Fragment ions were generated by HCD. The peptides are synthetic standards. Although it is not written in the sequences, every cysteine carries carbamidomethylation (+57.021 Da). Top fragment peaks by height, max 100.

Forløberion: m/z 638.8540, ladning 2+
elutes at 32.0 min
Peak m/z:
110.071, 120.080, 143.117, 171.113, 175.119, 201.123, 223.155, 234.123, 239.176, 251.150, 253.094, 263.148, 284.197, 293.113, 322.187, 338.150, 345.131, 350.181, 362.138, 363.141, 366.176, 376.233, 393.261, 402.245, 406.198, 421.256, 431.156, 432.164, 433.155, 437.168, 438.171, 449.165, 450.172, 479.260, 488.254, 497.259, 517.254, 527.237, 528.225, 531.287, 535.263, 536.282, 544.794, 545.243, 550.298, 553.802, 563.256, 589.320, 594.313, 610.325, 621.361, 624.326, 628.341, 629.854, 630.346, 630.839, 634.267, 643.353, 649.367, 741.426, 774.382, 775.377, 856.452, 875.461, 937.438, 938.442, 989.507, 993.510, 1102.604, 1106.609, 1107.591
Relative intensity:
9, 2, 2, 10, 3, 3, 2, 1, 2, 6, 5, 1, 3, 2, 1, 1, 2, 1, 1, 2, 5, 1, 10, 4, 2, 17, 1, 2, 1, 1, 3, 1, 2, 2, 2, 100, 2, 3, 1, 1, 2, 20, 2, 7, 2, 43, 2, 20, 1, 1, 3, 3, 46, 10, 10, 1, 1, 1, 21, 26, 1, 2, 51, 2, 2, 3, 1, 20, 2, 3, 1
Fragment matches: y(1)+ +R 175.119, y(3)+ +NL 402.245, y(4)+ +E 531.287, y(5)+ +P 628.341, y(6)+ +L 741.426, y(7)+ +D 856.452, y(8)+ +H 993.510, y(8)++ 497.259, y(9)++ +L 553.802, y(10)++ +A 589.320, b(2)+ +VA 171.113, b(3)+ +L 284.197, b(4)+ +H 421.256, b(5)+ +D 536.282, b(6)+ +L 649.367, b(8)+ +PE 875.461, b(9)+ +N 989.507, y(5)-H2O+ 610.325, y(8)-H2O++ 488.254, y(9)-H2O++ 544.794, a(2)+ 143.117, a(4)+ 393.261, precursor-H2O++ 629.854, precursor-NH3++ 630.346, internal LH-CO 223.155, internal LH 251.150, internal HD 253.094, internal ALH 322.187, internal LHD 366.176, internal LHDL 479.260, H immonium 110.071
First choice: VALHDLPENLR
Probability correct: 99%
Elemental formula: C56H93N17O17
Precursor mass error: -0.1 ppm
Explained intensity: 86%
Backbone bonds with an ion: 10 of 10